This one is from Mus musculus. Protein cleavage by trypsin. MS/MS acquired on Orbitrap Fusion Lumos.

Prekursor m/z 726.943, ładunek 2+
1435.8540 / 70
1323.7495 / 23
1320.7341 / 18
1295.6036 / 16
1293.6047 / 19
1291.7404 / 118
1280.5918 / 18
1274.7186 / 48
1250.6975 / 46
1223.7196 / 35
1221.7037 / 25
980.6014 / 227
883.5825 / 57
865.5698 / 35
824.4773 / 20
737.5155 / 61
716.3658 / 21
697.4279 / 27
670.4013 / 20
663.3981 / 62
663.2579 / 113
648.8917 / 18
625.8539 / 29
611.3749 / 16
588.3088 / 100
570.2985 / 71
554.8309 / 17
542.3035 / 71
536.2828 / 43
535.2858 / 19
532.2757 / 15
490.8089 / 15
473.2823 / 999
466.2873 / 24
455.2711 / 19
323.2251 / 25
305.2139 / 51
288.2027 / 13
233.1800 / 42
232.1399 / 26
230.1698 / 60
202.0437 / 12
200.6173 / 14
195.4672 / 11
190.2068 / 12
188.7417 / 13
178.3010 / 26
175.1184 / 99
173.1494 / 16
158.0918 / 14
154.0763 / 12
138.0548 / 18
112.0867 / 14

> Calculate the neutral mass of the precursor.
Applying (m/z − 1.00728) × 2 yields 1451.871 Da.

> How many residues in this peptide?
8 amino acid residues.

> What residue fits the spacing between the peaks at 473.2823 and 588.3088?
The match is asparagine (N) with deamidation: gap 115.0265, residue mass 115.0269.

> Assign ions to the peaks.
175.1184 y1+ +R; 232.1399 y2+ +G; 473.2823 y5+ +GAI; 588.3088 y6+ +N[+0.9840]; 716.3658 y7+ +Q; 737.5155 b1+ +[+304.2071]-K[+304.2071]; 865.5698 b2+ +Q; 980.6014 b3+ +N[+0.9840]; 554.8309 b5++ +GA; 611.3749 b6++ +I; 158.0918 y1-NH3+; 112.0867 immonium R-NH3; 305.2139 intact tag

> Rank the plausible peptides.
[+304.2071]-K[+304.2071]QN[+0.9840]GAIGR
Confidence in the match: 99%